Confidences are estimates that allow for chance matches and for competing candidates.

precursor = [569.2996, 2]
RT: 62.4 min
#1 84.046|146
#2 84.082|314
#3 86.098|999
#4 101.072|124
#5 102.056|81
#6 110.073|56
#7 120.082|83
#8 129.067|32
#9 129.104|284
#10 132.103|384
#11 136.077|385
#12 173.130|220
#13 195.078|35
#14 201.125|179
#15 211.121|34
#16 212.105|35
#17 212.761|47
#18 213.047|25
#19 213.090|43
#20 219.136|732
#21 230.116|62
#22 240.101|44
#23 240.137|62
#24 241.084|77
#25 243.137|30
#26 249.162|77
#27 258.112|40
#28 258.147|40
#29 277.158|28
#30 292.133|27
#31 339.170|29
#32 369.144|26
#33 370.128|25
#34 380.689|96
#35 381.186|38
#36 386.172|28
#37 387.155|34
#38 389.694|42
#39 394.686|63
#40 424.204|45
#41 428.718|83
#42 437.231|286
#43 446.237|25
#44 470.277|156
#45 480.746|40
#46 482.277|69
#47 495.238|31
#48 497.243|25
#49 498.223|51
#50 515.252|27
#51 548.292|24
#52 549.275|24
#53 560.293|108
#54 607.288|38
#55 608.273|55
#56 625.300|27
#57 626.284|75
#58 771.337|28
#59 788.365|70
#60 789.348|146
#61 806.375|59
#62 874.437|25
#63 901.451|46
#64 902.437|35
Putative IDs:
#1 QEEKQYISL, probability 99%
Mods: none | Formula: C50H80N12O18 | Theoretical neutral mass: 1136.5714 Da | Mass error: +11.7 ppm | Share of listed intensity explained: 70% | Protein: KATNB1-like protein 1 (KATNBL1, Q9H079) | Precursor neutral mass: 1136.585 Da | Order not shown by the fragments: Q1-E2, Q5-Y6
Explained peaks:
84.046 → immonium E-H2O
84.082 → immonium K-NH3
86.098 → immonium L/I
101.072 → a1+
102.056 → immonium E
132.103 → y1+
136.077 → immonium Y
201.125 → y2-H2O+
219.136 → y2+
230.116 → a2+
240.101 → b2-H2O+
240.137 → internal EK-H2O
241.084 → b2-NH3+
249.162 → internal YI-CO
258.112 → b2+
258.147 → internal EK
277.158 → internal YI
292.133 → internal QY
369.144 → b3-H2O+
370.128 → b3-NH3+
387.155 → b3+
394.686 → b6-H2O++
495.238 → b8-NH3++
497.243 → b4-H2O+
498.223 → b4-NH3+
515.252 → b4+
549.275 → internal EKQY
560.293 → precursor-H2O++
625.300 → b5-H2O+
626.284 → b5-NH3+
788.365 → b6-H2O+
789.348 → b6-NH3+
806.375 → b6+
901.451 → b7-H2O+
902.437 → b7-NH3+

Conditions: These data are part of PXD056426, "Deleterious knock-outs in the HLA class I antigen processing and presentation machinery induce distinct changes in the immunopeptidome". The sample originates from Homo sapiens. Experimental condition: strain: HAP1; material: cultured cells; extract: HLA class I immunopeptides (W6/32 immunoprecipitation). Note that the peptides were measured with no protease digestion. Instrument = Q Exactive HF; fragmentation = HCD.